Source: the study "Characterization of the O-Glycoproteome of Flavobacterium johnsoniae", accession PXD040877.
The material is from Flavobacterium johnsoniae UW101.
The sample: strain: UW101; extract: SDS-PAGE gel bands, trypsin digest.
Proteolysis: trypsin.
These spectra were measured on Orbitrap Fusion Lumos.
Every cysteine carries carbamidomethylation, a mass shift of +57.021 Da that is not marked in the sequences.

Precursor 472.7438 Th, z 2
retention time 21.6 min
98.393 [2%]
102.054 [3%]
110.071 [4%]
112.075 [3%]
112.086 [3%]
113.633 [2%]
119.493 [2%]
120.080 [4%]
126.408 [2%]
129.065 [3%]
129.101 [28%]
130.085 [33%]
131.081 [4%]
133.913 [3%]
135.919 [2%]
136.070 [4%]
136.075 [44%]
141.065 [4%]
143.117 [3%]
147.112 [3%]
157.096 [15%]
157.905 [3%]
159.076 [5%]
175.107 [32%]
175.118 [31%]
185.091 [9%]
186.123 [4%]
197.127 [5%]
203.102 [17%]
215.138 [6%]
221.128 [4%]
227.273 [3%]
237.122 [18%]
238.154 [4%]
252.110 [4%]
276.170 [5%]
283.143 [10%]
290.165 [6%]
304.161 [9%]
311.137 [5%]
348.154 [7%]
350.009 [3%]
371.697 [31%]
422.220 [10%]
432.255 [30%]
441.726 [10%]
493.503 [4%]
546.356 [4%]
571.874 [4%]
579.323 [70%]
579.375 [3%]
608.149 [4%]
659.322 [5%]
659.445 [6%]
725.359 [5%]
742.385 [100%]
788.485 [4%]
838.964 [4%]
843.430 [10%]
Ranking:
  TTYFKER, probability 99%
Modifications: none; Chemical formula: C43H65N11O13; Calculated monoisotopic mass: 943.4763 Da; Intensity explained: 66%; Taxon: Flavobacterium johnsoniae; Neutral mass: 943.473 Da
Ion assignments: 102.05 [immonium E] | 112.09 [immonium R-NH3] | 120.08 [immonium F] | 136.08 [immonium Y] | 175.11 [a2] | 175.12 [y1] | 185.09 [b2-H2O] | 203.10 [b2] | 276.17 [internal-FK] | 283.14 [internal-YF-CO] | 290.17 [y4^2] | 304.16 [y2] | 311.14 [internal-YF] | 348.15 [b3-H2O] | 371.70 [y5^2] | 422.22 [y6^2] | 432.26 [y3] | 579.32 [y4] | 725.36 [y5-NH3] | 742.39 [y5] | 843.43 [y6]